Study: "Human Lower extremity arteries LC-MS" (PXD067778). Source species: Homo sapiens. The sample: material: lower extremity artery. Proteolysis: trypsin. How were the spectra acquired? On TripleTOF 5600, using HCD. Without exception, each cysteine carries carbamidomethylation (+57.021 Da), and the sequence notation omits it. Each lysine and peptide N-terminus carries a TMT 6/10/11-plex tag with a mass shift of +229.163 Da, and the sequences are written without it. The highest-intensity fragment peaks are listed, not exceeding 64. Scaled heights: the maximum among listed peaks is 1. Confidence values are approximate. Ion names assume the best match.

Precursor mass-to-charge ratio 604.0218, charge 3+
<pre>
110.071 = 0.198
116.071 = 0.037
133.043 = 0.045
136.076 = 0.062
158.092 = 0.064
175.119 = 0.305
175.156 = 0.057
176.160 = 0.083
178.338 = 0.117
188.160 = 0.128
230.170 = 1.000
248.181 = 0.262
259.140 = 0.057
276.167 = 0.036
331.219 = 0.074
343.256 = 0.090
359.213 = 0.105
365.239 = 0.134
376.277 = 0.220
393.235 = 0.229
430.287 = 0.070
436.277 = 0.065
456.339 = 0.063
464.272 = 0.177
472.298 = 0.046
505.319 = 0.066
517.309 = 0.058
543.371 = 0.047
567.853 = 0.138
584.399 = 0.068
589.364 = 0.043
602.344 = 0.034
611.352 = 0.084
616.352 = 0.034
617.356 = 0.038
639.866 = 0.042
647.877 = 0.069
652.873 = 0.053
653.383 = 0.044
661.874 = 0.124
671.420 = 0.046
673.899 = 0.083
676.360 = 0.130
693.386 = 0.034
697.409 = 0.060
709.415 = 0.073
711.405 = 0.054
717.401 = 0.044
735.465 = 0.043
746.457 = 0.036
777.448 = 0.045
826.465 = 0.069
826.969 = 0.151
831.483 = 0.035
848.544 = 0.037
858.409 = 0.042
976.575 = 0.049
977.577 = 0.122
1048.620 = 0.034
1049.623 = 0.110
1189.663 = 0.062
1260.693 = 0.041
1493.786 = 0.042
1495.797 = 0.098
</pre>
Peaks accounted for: 136.076 is immonium Y | 158.092 is y1-NH3 | 175.119 is y1 | 230.170 is cleaved tag | 259.140 is y2-NH3 | 276.167 is y2 | 365.239 is a1 | 393.235 is b1 | 436.277 is a2 | 464.272 is b2 | 517.309 is b5(2+) | 567.853 is y8(2+) | 589.364 is y5 | 602.344 is b7-H2O(2+) | 611.352 is b7(2+) | 652.873 is b8-H2O(2+) | 661.874 is b8(2+) | 673.899 is y10(2+) | 676.360 is b4 | 709.415 is y11(2+) | 711.405 is b9(2+) | 777.448 is y7
ID: YAPDKTSTVLTR (0.99)
PTMs: only the fixed ones
Chemical formula: C75[13C]8H138N18[15N]2O24
Monoisotopic mass: 1809.0402 Da
Error: +1.9 ppm
Bond coverage: 9 of 11
Protein: PDZ and LIM domain protein 7 (PDLIM7, Q9NR12)
Protein's organism: Homo sapiens